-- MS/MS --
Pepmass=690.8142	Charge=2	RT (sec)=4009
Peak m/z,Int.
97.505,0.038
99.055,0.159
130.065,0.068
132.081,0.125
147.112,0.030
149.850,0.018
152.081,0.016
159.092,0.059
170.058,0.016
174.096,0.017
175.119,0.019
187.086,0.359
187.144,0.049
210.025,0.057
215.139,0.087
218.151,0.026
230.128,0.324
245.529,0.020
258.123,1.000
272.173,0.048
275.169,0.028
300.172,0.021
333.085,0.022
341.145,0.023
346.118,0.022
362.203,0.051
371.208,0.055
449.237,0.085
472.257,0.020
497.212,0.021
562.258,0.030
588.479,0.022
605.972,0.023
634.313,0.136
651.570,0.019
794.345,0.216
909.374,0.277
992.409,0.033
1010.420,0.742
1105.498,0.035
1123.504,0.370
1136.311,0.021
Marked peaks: y1 147.112, imm. W 159.092, IT-CO internal 187.144, IT internal 215.139, y2 218.151, a2 230.128, b2 258.123, WI-CO internal 272.173, y3 275.169, WI internal 300.172, DC(+57.02)G internal 333.085, C(+57.02)GQ internal 346.118, y4 362.203, b3 371.208, y5 449.237, b4 472.257, y11^2 562.258, y7 634.313, y8 794.345, y9 909.374, y10-H2O 992.409, y10 1010.420, y11-H2O 1105.498, y11 1123.504
Plausible peptides:
  AWITDC(+57.02)GQSSGAK (prob. 99%)
Mods: carbamidomethylation on C6
Elemental formula: C57H89N17O21S
Calculated monoisotopic mass: 1379.6140 Da
Precursor mass error: -0.1 ppm
Intensity explained: 78%
Backbone bonds with an ion: 10 of 12
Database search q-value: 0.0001
Observed mass: 1379.614 Da
Order not shown by the fragments: A1-W2, G7-Q8

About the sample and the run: The study's record names Leishmania tarentolae and Trypanosoma cruzi cruzi. Enzyme used for proteolysis: trypsin. These spectra were measured on Q Exactive.